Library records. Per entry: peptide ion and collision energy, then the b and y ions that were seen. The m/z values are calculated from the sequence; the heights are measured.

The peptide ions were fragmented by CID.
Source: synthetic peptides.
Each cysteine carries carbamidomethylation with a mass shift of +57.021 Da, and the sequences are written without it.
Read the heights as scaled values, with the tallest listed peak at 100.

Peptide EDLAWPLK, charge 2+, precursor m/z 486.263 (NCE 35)
147.113 1 y1
245.077 2 b2
260.197 2 y2
357.250 100 y3
358.161 17 b3
364.229 3 y6 2+
421.742 2 y7 2+
429.198 4 b4
543.329 45 y4
614.366 10 y5
615.277 8 b5
712.330 1 b6
727.450 5 y6
825.414 2 b7

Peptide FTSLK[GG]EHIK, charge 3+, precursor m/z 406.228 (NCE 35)
147.113 2 y1
249.123 11 b2
260.197 2 y2
384.722 5 y5 2+
397.256 2 y3
441.264 4 y6 2+
479.243 2 b7 2+
484.780 100 y7 2+
526.298 6 y4
535.304 26 y8 2+
535.785 16 b8 2+
768.436 2 y5

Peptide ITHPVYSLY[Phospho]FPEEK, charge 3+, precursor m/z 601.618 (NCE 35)
215.139 4 b2
225.129 2 b4 2+
251.629 2 y4 2+
274.663 2 b5 2+
276.155 8 y2
325.163 15 y5 2+
352.198 4 b3
356.195 7 b6 2+
399.711 14 b7 2+
405.198 4 y3
446.678 15 y6 2+
449.251 2 b4
456.253 41 b8 2+
502.251 54 y4
503.220 47 y7 2+
546.736 35 y8 2+
548.319 26 b5
577.768 77 b9 2+
628.268 13 y9 2+
649.319 74 y5
651.302 13 b10 2+
677.802 1 y10 2+
699.828 6 b11 2+
711.382 23 b6
726.328 8 y11 2+
764.350 8 b12 2+
794.858 7 y12 2+
798.414 28 b7
828.871 9 b13 2+
845.382 5 y13 2+
892.349 100 y6
911.499 15 b8
1005.433 29 y7
1092.465 4 y8
1154.528 10 b9
1301.597 2 b10

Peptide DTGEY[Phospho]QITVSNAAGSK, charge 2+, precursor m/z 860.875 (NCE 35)
291.166 4 y3
362.203 5 y4
403.146 2 b4
433.241 13 y5
538.291 2 y11 2+
547.283 10 y6
634.315 100 y7
646.176 8 b5
659.806 2 y12 2+
724.327 4 y13 2+
733.384 24 y8
752.838 17 y14 2+
774.234 11 b6
803.361 9 y15 2+
834.432 69 y9
887.318 28 b7
947.516 17 y10
988.366 12 b8
1075.574 12 y11
1087.434 32 b9
1174.466 3 b10
1288.509 2 b11
1318.604 9 y12
1359.546 5 b12
1430.583 5 b13
1574.637 2 b15

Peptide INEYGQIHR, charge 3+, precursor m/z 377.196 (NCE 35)
175.119 2 y1
228.134 11 b2
305.675 15 y5 2+
312.178 4 y2
357.177 4 b3
387.206 15 y6 2+
425.262 4 y3
451.728 60 y7 2+
508.749 100 y8 2+
610.342 2 y5
773.405 1 y6

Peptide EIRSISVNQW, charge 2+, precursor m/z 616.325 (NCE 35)
205.097 23 y1
243.134 22 b2
333.156 12 y2
399.235 12 b3
447.199 41 y3
450.251 8 b8 2+
486.267 5 b4
514.280 57 b9 2+
546.267 6 y4
551.804 4 y9 2+
599.351 100 b5
633.299 15 y5
686.383 8 b6
746.383 2 y6
785.452 38 b7
833.415 5 y7
899.495 10 b8
989.516 2 y8
1027.553 12 b9

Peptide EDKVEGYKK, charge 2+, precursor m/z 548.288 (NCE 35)
426.253 100 y7 2+
472.240 14 b4
475.235 21 b8 2+
483.766 43 y8 2+
495.293 36 y4
601.283 7 b5
624.335 50 y5
723.404 43 y6
821.368 7 b7
949.463 43 b8

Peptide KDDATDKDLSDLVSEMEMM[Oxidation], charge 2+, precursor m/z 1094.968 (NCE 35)
359.156 4 b3
426.136 4 y3
531.241 7 b5
557.177 16 y4
602.770 4 b11 2+
646.268 22 b6
659.312 4 b12 2+
686.219 9 y5
708.846 3 b13 2+
752.362 4 b14 2+
772.338 4 y13 2+
773.251 25 y6
774.363 18 b7
816.884 19 b15 2+
829.852 10 y14 2+
872.320 37 y7
880.375 6 y15 2+
882.404 10 b16 2+
889.390 22 b8
915.894 7 y16 2+
946.925 57 b17 2+
973.407 7 y17 2+
985.404 18 y8
1002.474 27 b9
1012.445 61 b18 2+
1030.921 100 y18 2+
1187.463 9 y10
1204.533 30 b11
1300.547 9 y11
1317.617 18 b12
1415.574 4 y12
1416.685 66 b13
1503.717 10 b14
1543.669 16 y13
1632.760 18 b15
1658.696 1 y14
1759.743 1 y15
1763.800 9 b16
1830.781 6 y16
1892.843 6 b17
1945.807 6 y17

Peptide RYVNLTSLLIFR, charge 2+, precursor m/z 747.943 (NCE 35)
320.172 9 b2
322.187 14 y2
374.211 17 b6 2+
374.739 8 y6 2+
417.727 2 b7 2+
419.240 19 b3
435.271 9 y3
474.269 7 b8 2+
481.805 1 y8 2+
530.811 13 b9 2+
533.283 17 b4
538.827 5 y9 2+
548.355 14 y4
587.353 3 b10 2+
588.361 2 y10 2+
646.367 14 b5
661.440 24 y5
669.893 6 y11 2+
834.447 18 b7
849.519 35 y7
947.531 55 b8
962.603 23 y8
1060.615 100 b9
1076.646 38 y9
1173.699 69 b10
1175.715 47 y10
1320.767 66 b11
1338.778 85 y11

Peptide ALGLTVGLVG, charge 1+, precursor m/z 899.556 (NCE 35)
444.282 2 y5
545.329 3 y6
555.350 8 b6
612.372 6 b7
725.456 40 b8
824.524 100 b9